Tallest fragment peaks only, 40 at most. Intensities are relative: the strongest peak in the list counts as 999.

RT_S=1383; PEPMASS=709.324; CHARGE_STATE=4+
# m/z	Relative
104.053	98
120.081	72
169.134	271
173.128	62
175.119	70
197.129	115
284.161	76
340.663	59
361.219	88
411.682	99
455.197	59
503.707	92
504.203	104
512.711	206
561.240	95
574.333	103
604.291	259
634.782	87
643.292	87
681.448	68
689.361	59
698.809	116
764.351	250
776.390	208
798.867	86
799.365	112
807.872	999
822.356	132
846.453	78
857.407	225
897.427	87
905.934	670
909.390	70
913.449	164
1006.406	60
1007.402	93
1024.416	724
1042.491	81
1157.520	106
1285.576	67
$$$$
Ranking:
  MERSGFNSDPVSLEQDEHSDNVSVR (0.99)
Formula: C115H180N36O46S; Calculated monoisotopic mass: 2833.2573 Da; Share of listed intensity explained: 95%; Cleavages seen: 16 of 24; Protein match: non-specific serine/threonine protein kinase (Amuc_1421, B2UKX1); Protein's organism: Akkermansia muciniphila; Measured neutral mass: 2833.267 Da; Order not shown by the fragments: M1-G5, F6-N7, L13-E14, N21-V22, S23-V24
Matched peaks:
104.05  Imm-M
120.08  Imm-F
169.13  internal PV-CO
175.12  y1
197.13  internal PV
284.16  internal PVS
361.22  y3
411.68  b7 2+
455.20  b8 2+
503.71  b9-H2O 2+
504.20  b9-NH3 2+
512.71  b9 2+
561.24  b5
574.33  y5
604.29  y16 3+
634.78  y11-NH3 2+
643.29  y11 2+
689.36  y6
698.81  y12-H2O 2+
764.35  y13 2+
776.39  y7
798.87  y14-H2O 2+
799.37  y14-NH3 2+
807.87  y14 2+
822.36  b7
857.41  y15 2+
897.43  y16-NH3 2+
905.93  y16 2+
909.39  b8
913.45  y8
1006.41  b9-H2O
1024.42  b9
1042.49  y9
1157.52  y10
1285.58  y11

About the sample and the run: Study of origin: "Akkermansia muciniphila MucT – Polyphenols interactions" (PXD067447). The sample under study is from Akkermansia muciniphila ATCC BAA-835. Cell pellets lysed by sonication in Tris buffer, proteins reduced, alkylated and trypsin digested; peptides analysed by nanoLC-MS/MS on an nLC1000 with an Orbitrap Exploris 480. Protease for the digest: trypsin. Run on Orbitrap Exploris 480, fragmented with HCD.